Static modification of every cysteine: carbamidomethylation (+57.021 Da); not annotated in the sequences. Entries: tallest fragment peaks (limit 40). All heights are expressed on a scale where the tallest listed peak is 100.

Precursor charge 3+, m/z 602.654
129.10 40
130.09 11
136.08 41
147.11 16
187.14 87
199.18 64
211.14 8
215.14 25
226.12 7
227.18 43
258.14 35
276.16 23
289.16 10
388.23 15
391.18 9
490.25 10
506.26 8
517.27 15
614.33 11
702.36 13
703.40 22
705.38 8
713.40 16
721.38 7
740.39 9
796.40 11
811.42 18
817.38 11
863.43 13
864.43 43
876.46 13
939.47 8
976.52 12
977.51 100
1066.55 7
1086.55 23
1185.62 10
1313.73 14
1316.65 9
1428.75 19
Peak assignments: [(129.10, "y1-H2O"), (130.09, "y1-NH3"), (136.08, "immonium Y"), (147.11, "y1"), (187.14, "a2"), (215.14, "b2"), (258.14, "y2-H2O"), (276.16, "y2"), (391.18, "y3"), (490.25, "y4"), (506.26, "int YDKV"), (740.39, "y6"), (796.40, "y13++"), (811.42, "y7"), (977.51, "b8-H2O"), (1066.55, "b9"), (1086.55, "y9"), (1185.62, "y10"), (1313.73, "y11"), (1428.75, "y12")]
Candidate peptides:
* TLYDKVFQAHIVDEK (99%)
PTMs: none; Formula: C83H128N20O25; Calculated monoisotopic mass: 1804.9359 Da; Cleavages seen: 11 of 14
Likely interfering peptide: YVTHLVYLDGQEVGGR, charge 3, m/z 602.65; its peaks: y3 289.16, y4 388.23, y5 517.27, b5 614.33, b6 713.40, y8 817.38, b7 876.46

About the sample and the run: This one is from Sordaria macrospora. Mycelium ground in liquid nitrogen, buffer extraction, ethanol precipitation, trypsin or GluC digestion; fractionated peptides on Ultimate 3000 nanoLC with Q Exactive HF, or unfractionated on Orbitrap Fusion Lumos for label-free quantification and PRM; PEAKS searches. The sample: strain: R19027 (wild type); genotype: wild type; genome: PRJNA391581; material: mycelium; time: 7 days; medium: BMM liquid medium; method: trypsin digestion, pH 8. Protein cleavage by trypsin.